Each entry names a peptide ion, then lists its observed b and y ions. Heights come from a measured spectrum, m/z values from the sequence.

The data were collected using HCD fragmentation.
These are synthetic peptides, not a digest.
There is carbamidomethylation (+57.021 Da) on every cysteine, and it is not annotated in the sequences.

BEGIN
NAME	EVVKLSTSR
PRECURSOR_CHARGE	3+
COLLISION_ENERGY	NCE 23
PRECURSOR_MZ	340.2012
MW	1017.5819
|| peak_mz || rel_int || Annotation ||
|| 175.119 || 70 || y1 ||
|| 182.103 || 60 || y3(2+) ||
|| 225.619 || 50 || y4(2+) ||
|| 229.118 || 20 || b2 ||
|| 262.151 || 350 || y2 ||
|| 282.161 || 10 || y5(2+) ||
|| 328.703 || 60 || b6(2+) ||
|| 346.208 || 999 || y6(2+) ||
|| 363.199 || 809 || y3 ||
|| 395.743 || 859 || y7(2+) ||
|| 445.277 || 70 || y8(2+) ||
|| 450.231 || 759 || y4 ||
|| 563.315 || 599 || y5 ||
|| 691.410 || 30 || y6 ||
END

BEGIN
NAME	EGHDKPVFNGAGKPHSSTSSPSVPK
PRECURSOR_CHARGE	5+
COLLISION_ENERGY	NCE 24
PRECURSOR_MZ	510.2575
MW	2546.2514
|| peak_mz || rel_int || Annotation ||
|| 147.113 || 30 || y1 ||
|| 244.166 || 360 || y2 ||
|| 264.163 || 999 || y5(2+) ||
|| 307.679 || 90 || y6(2+) ||
|| 324.130 || 20 || b3 ||
|| 343.234 || 60 || y3 ||
|| 382.190 || 10 || b7(2+) ||
|| 430.266 || 210 || y4 ||
|| 439.157 || 10 || b4 ||
|| 455.725 || 40 || b8(2+) ||
|| 512.746 || 20 || b9(2+) ||
|| 524.595 || 10 || b15(3+) ||
|| 527.319 || 709 || y5 ||
|| 541.257 || 30 || b10(2+) ||
|| 576.775 || 40 || b11(2+) ||
|| 582.617 || 30 || b17(3+) ||
|| 605.286 || 30 || b12(2+) ||
|| 614.351 || 90 || y6 ||
|| 616.299 || 190 || b18(3+) ||
|| 645.310 || 350 || b19(3+) ||
|| 669.333 || 110 || b13(2+) ||
|| 674.321 || 280 || b20(3+) ||
|| 701.383 || 30 || y7 ||
|| 735.682 || 20 || b22(3+) ||
|| 763.373 || 20 || b7 ||
|| 802.430 || 10 || y8 ||
|| 910.442 || 20 || b8 ||
END

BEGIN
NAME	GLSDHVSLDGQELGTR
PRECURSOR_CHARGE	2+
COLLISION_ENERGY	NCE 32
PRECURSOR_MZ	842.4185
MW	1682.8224
|| peak_mz || rel_int || Annotation ||
|| 171.113 || 60 || b2 ||
|| 175.119 || 90 || y1 ||
|| 258.145 || 20 || b3 ||
|| 276.167 || 20 || y2 ||
|| 333.188 || 90 || y3 ||
|| 373.172 || 10 || b4 ||
|| 446.272 || 130 || y4 ||
|| 510.231 || 460 || b5 ||
|| 575.315 || 40 || y5 ||
|| 609.299 || 420 || b6 ||
|| 656.336 || 190 || y12(2+) ||
|| 696.331 || 100 || b7 ||
|| 703.373 || 20 || y6 ||
|| 704.839 || 10 || b14(2+) ||
|| 713.850 || 50 || y13(2+) ||
|| 757.366 || 90 || y14(2+) ||
|| 760.395 || 500 || y7 ||
|| 809.415 || 40 || b8 ||
|| 813.908 || 10 || y15(2+) ||
|| 875.422 || 230 || y8 ||
|| 924.442 || 90 || b9 ||
|| 981.464 || 10 || b10 ||
|| 988.506 || 170 || y9 ||
|| 1075.538 || 999 || y10 ||
|| 1109.522 || 20 || b11 ||
|| 1174.606 || 370 || y11 ||
|| 1238.565 || 30 || b12 ||
|| 1311.665 || 40 || y12 ||
|| 1351.649 || 10 || b13 ||
|| 1426.692 || 10 || y13 ||
END

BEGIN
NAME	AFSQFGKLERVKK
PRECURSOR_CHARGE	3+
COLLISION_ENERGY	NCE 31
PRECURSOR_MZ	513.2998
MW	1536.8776
|| peak_mz || rel_int || Annotation ||
|| 147.113 || 150 || y1 ||
|| 219.113 || 150 || b2 ||
|| 275.208 || 30 || y2 ||
|| 306.145 || 20 || b3 ||
|| 479.314 || 70 || y8(2+) ||
|| 552.848 || 190 || y9(2+) ||
|| 616.877 || 90 || y10(2+) ||
|| 660.393 || 999 || y11(2+) ||
|| 696.393 || 60 || b12(2+) ||
|| 733.928 || 130 || y12(2+) ||
|| 772.504 || 30 || y6 ||
|| 957.620 || 40 || y8 ||
|| 1104.689 || 20 || y9 ||
END

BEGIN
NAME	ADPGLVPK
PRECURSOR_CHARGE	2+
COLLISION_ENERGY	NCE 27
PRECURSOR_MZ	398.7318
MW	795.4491
|| peak_mz || rel_int || Annotation ||
|| 147.113 || 30 || y1 ||
|| 187.071 || 100 || b2 ||
|| 244.166 || 190 || y2 ||
|| 305.700 || 999 || y6(2+) ||
|| 343.234 || 30 || y3 ||
|| 363.213 || 10 || y7(2+) ||
|| 456.318 || 20 || y4 ||
|| 513.340 || 110 || y5 ||
|| 610.392 || 210 || y6 ||
END

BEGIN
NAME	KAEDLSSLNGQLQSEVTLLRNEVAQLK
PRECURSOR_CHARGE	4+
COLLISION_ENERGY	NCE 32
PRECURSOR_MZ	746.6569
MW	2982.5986
|| peak_mz || rel_int || Annotation ||
|| 147.113 || 60 || y1 ||
|| 260.197 || 140 || y2 ||
|| 329.182 || 60 || b3 ||
|| 388.255 || 60 || y3 ||
|| 422.724 || 20 || b8(2+) ||
|| 444.209 || 70 || b4 ||
|| 459.293 || 90 || y4 ||
|| 479.277 || 10 || y8(2+) ||
|| 479.746 || 10 || b9(2+) ||
|| 508.256 || 130 || b10(2+) ||
|| 535.819 || 40 || y9(2+) ||
|| 557.293 || 150 || b5 ||
|| 558.361 || 20 || y5 ||
|| 572.286 || 40 || b11(2+) ||
|| 592.362 || 50 || y10(2+) ||
|| 628.828 || 60 || b12(2+) ||
|| 642.885 || 180 || y11(2+) ||
|| 644.325 || 110 || b6 ||
|| 692.420 || 200 || y12(2+) ||
|| 731.357 || 290 || b7 ||
|| 736.373 || 10 || b14(2+) ||
|| 756.941 || 220 || y13(2+) ||
|| 800.457 || 999 || y14(2+) ||
|| 801.446 || 360 || y7 ||
|| 809.422 || 20 || b22(3+) ||
|| 844.441 || 240 || b8 ||
|| 847.473 || 40 || y23(3+) ||
|| 864.486 || 789 || y15(2+) ||
|| 921.028 || 589 || y16(2+) ||
|| 957.548 || 40 || y8 ||
|| 958.484 || 110 || b9 ||
|| 985.057 || 70 || y17(2+) ||
|| 1013.568 || 160 || y18(2+) ||
|| 1015.505 || 80 || b10 ||
|| 1070.590 || 140 || y19(2+) ||
|| 1143.564 || 180 || b11 ||
|| 1170.648 || 20 || y21(2+) ||
|| 1256.648 || 50 || b12 ||
|| 1284.763 || 30 || y11 ||
|| 1383.832 || 30 || y12 ||
END

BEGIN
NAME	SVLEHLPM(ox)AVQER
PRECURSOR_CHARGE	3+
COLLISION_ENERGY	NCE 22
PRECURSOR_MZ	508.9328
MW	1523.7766
|| peak_mz || rel_int || Annotation ||
|| 187.108 || 150 || b2 ||
|| 423.711 || 50 || y7(2+) ||
|| 432.220 || 50 || y3 ||
|| 462.236 || 30 || b8(2+) ||
|| 480.253 || 20 || y8(2+) ||
|| 497.755 || 20 || b9(2+) ||
|| 531.289 || 20 || y4 ||
|| 548.782 || 60 || y9(2+) ||
|| 602.326 || 40 || y5 ||
|| 613.303 || 80 || y10(2+) ||
|| 669.845 || 999 || y11(2+) ||
|| 679.377 || 20 || b6 ||
|| 719.380 || 20 || y12(2+) ||
|| 846.414 || 80 || y7 ||
END

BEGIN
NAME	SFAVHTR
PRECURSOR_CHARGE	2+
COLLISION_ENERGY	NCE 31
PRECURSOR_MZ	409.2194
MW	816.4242
|| peak_mz || rel_int || Annotation ||
|| 175.119 || 210 || y1 ||
|| 235.108 || 355 || b2 ||
|| 256.651 || 79 || y4(2+) ||
|| 276.167 || 131 || y2 ||
|| 292.169 || 118 || y5(2+) ||
|| 306.145 || 158 || b3 ||
|| 365.703 || 66 || y6(2+) ||
|| 413.226 || 447 || y3 ||
|| 512.294 || 381 || y4 ||
|| 583.331 || 999 || y5 ||
|| 730.399 || 39 || y6 ||
END

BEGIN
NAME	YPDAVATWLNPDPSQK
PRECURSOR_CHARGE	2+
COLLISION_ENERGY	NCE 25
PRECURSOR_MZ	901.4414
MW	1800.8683
|| peak_mz || rel_int || Annotation ||
|| 147.113 || 30 || y1 ||
|| 261.123 || 40 || b2 ||
|| 376.150 || 100 || b3 ||
|| 447.187 || 210 || b4 ||
|| 459.256 || 999 || y4 ||
|| 546.256 || 420 || b5 ||
|| 617.293 || 240 || b6 ||
|| 671.336 || 460 || y6 ||
|| 718.341 || 130 || b7 ||
|| 785.379 || 490 || y7 ||
|| 819.910 || 210 || y15(2+) ||
|| 898.463 || 360 || y8 ||
|| 904.420 || 150 || b8 ||
|| 1017.504 || 230 || b9 ||
|| 1084.542 || 430 || y9 ||
|| 1131.547 || 230 || b10 ||
|| 1185.590 || 470 || y10 ||
|| 1256.627 || 749 || y11 ||
|| 1343.627 || 460 || b12 ||
|| 1355.695 || 180 || y12 ||
|| 1426.733 || 30 || y13 ||
|| 1541.759 || 80 || y14 ||
END

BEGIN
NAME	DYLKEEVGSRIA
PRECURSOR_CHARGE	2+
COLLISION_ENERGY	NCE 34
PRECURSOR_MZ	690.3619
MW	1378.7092
|| peak_mz || rel_int || Annotation ||
|| 203.139 || 20 || y2 ||
|| 279.098 || 719 || b2 ||
|| 359.240 || 30 || y3 ||
|| 392.182 || 90 || b3 ||
|| 446.272 || 60 || y4 ||
|| 494.775 || 390 || y9(2+) ||
|| 503.294 || 400 || y5 ||
|| 520.277 || 20 || b4 ||
|| 551.317 || 130 || y10(2+) ||
|| 589.296 || 80 || b10(2+) ||
|| 602.362 || 380 || y6 ||
|| 632.848 || 50 || y11(2+) ||
|| 645.838 || 20 || b11(2+) ||
|| 649.319 || 90 || b5 ||
|| 731.405 || 500 || y7 ||
|| 778.362 || 40 || b6 ||
|| 860.447 || 999 || y8 ||
|| 988.542 || 490 || y9 ||
|| 1101.626 || 110 || y10 ||
END

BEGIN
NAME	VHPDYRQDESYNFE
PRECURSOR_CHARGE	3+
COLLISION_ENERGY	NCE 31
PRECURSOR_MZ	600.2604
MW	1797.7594
|| peak_mz || rel_int || Annotation ||
|| 148.060 || 410 || y1 ||
|| 237.135 || 999 || b2 ||
|| 295.129 || 290 || y2 ||
|| 449.214 || 20 || b4 ||
|| 506.236 || 30 || b8(2+) ||
|| 570.757 || 70 || b9(2+) ||
|| 614.273 || 350 || b10(2+) ||
|| 695.805 || 170 || b11(2+) ||
|| 752.826 || 430 || b12(2+) ||
|| 826.360 || 50 || b13(2+) ||
|| 1390.602 || 10 || b11 ||
END

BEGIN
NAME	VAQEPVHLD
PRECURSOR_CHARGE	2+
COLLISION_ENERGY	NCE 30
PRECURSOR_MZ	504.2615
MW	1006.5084
|| peak_mz || rel_int || Annotation ||
|| 134.045 || 20 || y1 ||
|| 171.113 || 509 || b2 ||
|| 247.129 || 60 || y2 ||
|| 290.658 || 460 || y5(2+) ||
|| 299.171 || 210 || b3 ||
|| 381.201 || 30 || b7(2+) ||
|| 384.188 || 460 || y3 ||
|| 419.209 || 190 || y7(2+) ||
|| 428.214 || 110 || b4 ||
|| 454.727 || 130 || y8(2+) ||
|| 483.256 || 100 || y4 ||
|| 580.309 || 999 || y5 ||
|| 709.352 || 380 || y6 ||
|| 837.410 || 290 || y7 ||
|| 908.447 || 390 || y8 ||
END

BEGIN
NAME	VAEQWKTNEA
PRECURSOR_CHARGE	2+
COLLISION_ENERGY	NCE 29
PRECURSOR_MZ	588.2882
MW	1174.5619
|| peak_mz || rel_int || Annotation ||
|| 171.113 || 999 || b2 ||
|| 219.098 || 59 || y2 ||
|| 300.155 || 220 || b3 ||
|| 428.214 || 147 || b4 ||
|| 434.188 || 59 || y4 ||
|| 438.714 || 44 || y7(2+) ||
|| 503.235 || 44 || y8(2+) ||
|| 538.754 || 44 || y9(2+) ||
|| 543.764 || 118 || b9(2+) ||
|| 562.283 || 426 || y5 ||
|| 614.293 || 88 || b5 ||
|| 748.362 || 602 || y6 ||
|| 843.436 || 44 || b7 ||
|| 876.421 || 264 || y7 ||
|| 957.479 || 88 || b8 ||
|| 1005.464 || 338 || y8 ||
|| 1076.501 || 279 || y9 ||
END

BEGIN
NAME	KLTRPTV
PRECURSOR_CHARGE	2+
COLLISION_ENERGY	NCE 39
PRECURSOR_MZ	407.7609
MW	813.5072
|| peak_mz || rel_int || Annotation ||
|| 118.086 || 94 || y1 ||
|| 219.134 || 52 || y2 ||
|| 242.186 || 31 || b2 ||
|| 316.187 || 271 || y3 ||
|| 349.221 || 10 || b6(2+) ||
|| 472.288 || 52 || y4 ||
|| 573.336 || 760 || y5 ||
|| 686.420 || 999 || y6 ||
END